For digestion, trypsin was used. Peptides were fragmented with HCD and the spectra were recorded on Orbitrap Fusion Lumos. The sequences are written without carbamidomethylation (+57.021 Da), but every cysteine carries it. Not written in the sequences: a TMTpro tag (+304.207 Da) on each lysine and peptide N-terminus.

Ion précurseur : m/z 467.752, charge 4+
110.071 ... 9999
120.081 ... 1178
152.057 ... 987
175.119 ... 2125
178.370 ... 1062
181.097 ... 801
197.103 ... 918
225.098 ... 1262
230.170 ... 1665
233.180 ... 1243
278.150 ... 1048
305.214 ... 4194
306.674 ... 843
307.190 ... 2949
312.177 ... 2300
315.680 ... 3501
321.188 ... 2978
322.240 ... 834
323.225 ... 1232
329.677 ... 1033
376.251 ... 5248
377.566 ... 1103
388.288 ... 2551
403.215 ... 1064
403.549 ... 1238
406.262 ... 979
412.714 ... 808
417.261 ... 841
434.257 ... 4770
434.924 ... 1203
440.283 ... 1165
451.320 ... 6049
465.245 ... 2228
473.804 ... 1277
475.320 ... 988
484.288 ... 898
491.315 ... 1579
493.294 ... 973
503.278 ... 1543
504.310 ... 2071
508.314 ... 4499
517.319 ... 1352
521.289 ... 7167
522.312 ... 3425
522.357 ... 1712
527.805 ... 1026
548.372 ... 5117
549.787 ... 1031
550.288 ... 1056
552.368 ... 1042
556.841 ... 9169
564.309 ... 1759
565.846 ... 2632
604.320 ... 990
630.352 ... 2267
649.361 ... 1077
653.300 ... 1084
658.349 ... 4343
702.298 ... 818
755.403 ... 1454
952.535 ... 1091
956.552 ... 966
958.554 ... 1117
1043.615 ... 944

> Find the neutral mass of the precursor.
The calculation (m/z − 1.00728) × 4 returns 1866.979 Da.

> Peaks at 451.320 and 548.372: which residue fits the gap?
It works out to 97.052, which fits proline (P) (residue mass 97.053).

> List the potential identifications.
ESHPS[Phospho]LERPK
Confidence: confident, 99%

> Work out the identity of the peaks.
110.071 Imm-H, 556.841 y7-98^2, 521.289 b2, 451.320 y1, 548.372 y2, 434.257 b1, 508.314 y6-98^2, 658.349 b3, 305.214 tag ion, 630.352 a3, 503.278 b2-18, 755.403 b4, 473.804 y5^2, 225.098 internal-SH, 329.677 b3^2, 406.262 a1, 493.294 a2, 197.103 internal-SH-28, 417.261 y4^2, 412.714 b5-98^2